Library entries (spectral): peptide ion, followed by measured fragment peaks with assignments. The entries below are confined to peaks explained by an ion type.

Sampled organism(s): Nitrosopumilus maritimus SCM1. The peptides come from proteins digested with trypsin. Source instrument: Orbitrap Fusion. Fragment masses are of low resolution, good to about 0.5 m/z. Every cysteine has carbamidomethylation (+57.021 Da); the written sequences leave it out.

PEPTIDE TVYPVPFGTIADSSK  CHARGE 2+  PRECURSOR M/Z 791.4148
136.10=0.19[immonium Y] 173.17=0.19[a2+] 201.13=0.26[b2+] 217.15=0.02[y2-NH3+]
321.22=0.03[y3+] 364.20=0.07[b3+] 461.25=0.05[b4+] 462.26=0.01[b4+ iso1]
507.28=0.04[y5+] 508.23=0.01[y5+ iso1] 511.81=0.30[y10++] 561.32=0.04[y11++]
609.88=0.03[y12++] 620.44=0.02[y6+] 691.40=0.24[y13++] 721.48=0.02[y7+]
778.46=0.10[y8+] 779.44=0.02[y8+ iso1] 925.53=0.04[y9+] 926.53=0.01[y9+ iso1]
1004.57=0.04[y10-H2O+] 1022.60=1.00[y10+] 1023.57=0.31[y10+ iso1] 1121.67=0.07[y11+]
1218.73=0.47[y12+] 1381.76=0.08[y13+] 1382.81=0.04[y13+ iso1]
P(correct): 0.99

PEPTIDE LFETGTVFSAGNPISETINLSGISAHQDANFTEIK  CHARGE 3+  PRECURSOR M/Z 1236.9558
233.19=0.54[a2+] 261.20=0.49[b2+] 371.23=0.25[y3-H2O+] 389.26=0.28[y3+]
390.24=0.31[b3+] 491.32=0.25[b4+] 631.39=0.49[b6-H2O+] 637.37=0.19[y5+]
649.36=0.25[b6+] 730.43=0.83[y20+++ or b7-H2O+] 748.51=0.40[b7+] 751.44=0.27[y6+]
822.49=0.31[y7+] 877.49=0.27[b8-H2O+] 937.52=0.24[y8+] 1030.13=0.19[y19++]
1065.61=0.19[y9+] 1138.10=0.20[y21++] 1202.67=0.37[y10+] 1203.65=0.27[y10+ iso1]
1243.19=1.00[y23++] 1273.75=0.23[y11+] 1300.64=0.27[y24++] 1328.72=0.59[y25++]
1360.67=0.50[y12+] 1361.72=0.43[y12+ iso1] 1407.75=0.27[y27++] 1473.78=0.35[y13+]
1481.24=0.45[y28++] 1530.77=0.19[y14+] 1617.82=0.34[y15+] 1618.78=0.23[y15+ iso1]
1844.88=0.22[y17+] 1845.95=0.20[y17+ iso1]
P(correct): 0.99

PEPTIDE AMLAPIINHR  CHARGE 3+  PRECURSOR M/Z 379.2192
175.43=1.00[y1+] 203.33=0.18[b2+] 312.40=0.10[y2+] 316.38=0.06[b3+]
375.39=0.38[y6++] 426.39=0.31[y3+] 539.47=0.87[y4+] 652.50=0.36[y5+]
749.57=0.28[y6+] 820.53=0.04[y7+]
P(correct): 0.99

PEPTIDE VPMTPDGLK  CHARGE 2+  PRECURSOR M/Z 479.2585
104.10=0.04[immonium M] 129.20=0.32[y1-H2O+] 147.15=0.19[y1+] 169.15=0.19[a2+]
197.22=0.17[b2+] 243.22=0.04[y2-NH3+] 317.33=0.19[y3+] 420.82=0.23[y8-H2O++]
429.23=0.03[b4+] 429.81=1.00[y8++] 432.30=0.03[y4+] 529.41=0.31[y5+]
530.38=0.09[y5+ iso1] 630.44=0.42[y6+] 631.42=0.18[y6+ iso1] 743.41=0.06[y7-H2O+]
761.45=0.50[y7+] 762.43=0.22[y7+ iso1] 858.49=0.24[y8+] 859.48=0.15[y8+ iso1]
P(correct): 0.99

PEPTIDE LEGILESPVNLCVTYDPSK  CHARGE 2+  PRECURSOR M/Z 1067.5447
215.18=0.11[a2+] 243.14=0.28[b2+] 300.21=0.48[b3+] 331.26=0.40[y3+]
385.29=0.45[a4+] 395.21=0.08[b4-H2O+] 413.22=0.37[b4+] 429.21=0.10[y4-NH3+]
446.27=0.15[y4+] 498.35=0.18[a5+] 526.38=0.09[b5+] 609.30=0.11[y5+]
627.42=0.08[a6+] 655.40=0.13[b6+] 696.93=0.09[y12++] 710.42=0.27[y6+]
724.35=0.07[b7-H2O+] 740.39=0.09[y13++] 742.45=0.12[b7+] 743.43=0.06[b7+ iso1]
809.47=0.08[y7+] 969.64=0.12[y8+] 970.46=0.08[y8+ iso1] 1058.59=0.06[parent-H2O++]
1082.63=0.10[y9+] 1083.56=0.06[y9+ iso1] 1196.66=0.24[y10+] 1197.58=0.13[y10+ iso1]
1392.75=1.00[y12+] 1479.77=0.80[y13+] 1480.81=0.34[y13+ iso1] 1590.80=0.07[y14-H2O+]
1608.77=0.36[y14+] 1609.78=0.24[y14+ iso1] 1721.87=0.33[y15+] 1722.93=0.23[y15+ iso1]
P(correct): 0.99